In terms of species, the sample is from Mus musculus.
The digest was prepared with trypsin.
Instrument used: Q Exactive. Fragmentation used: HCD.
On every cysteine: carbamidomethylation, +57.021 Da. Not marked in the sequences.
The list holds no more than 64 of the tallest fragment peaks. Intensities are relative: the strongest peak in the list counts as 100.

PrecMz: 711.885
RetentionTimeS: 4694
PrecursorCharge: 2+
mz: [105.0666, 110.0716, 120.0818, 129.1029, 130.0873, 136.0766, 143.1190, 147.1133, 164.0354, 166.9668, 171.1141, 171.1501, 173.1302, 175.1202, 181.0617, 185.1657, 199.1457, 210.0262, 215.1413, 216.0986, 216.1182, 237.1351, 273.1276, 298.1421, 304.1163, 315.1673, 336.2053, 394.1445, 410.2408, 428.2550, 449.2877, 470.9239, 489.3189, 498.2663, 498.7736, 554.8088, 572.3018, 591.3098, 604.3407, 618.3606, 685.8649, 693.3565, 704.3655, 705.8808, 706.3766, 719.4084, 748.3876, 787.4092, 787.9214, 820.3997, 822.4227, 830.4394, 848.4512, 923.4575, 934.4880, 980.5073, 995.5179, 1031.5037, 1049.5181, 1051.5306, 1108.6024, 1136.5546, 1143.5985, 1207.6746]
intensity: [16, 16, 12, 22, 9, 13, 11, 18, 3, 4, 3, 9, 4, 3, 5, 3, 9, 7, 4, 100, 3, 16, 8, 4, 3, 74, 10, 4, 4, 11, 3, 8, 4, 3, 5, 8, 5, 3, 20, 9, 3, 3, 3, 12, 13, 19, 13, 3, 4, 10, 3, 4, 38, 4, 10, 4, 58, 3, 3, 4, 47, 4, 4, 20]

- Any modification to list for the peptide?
  None.

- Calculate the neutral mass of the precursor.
  A neutral mass of 1421.755 Da follows from (m/z − 1.00728) × 2.

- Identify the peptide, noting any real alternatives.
  1) SQVLFETEVSRK (confidence 99%)

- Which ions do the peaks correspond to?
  [(147.1133, "y1"), (489.3189, "y4"), (618.3606, "y5"), (719.4084, "y6"), (848.4512, "y7"), (995.5179, "y8"), (498.2663, "y8^2"), (1108.6024, "y9"), (554.8088, "y9^2"), (1207.6746, "y10"), (604.3407, "y10^2"), (216.0986, "b2"), (315.1673, "b3"), (428.2550, "b4"), (704.3655, "b6"), (129.1029, "y1-H2O"), (130.0873, "y1-NH3"), (830.4394, "y7-H2O"), (298.1421, "b3-NH3"), (410.2408, "b4-H2O"), (787.4092, "b7-H2O"), (120.0818, "Imm-F")]
Likely also present: GLNSDSVTEETLR, charge 2, m/z 710.85; its peaks: b2 171.1141, y1 175.1202, y6 748.3876, y8 934.4880, y9 1049.5181, y10 1136.5546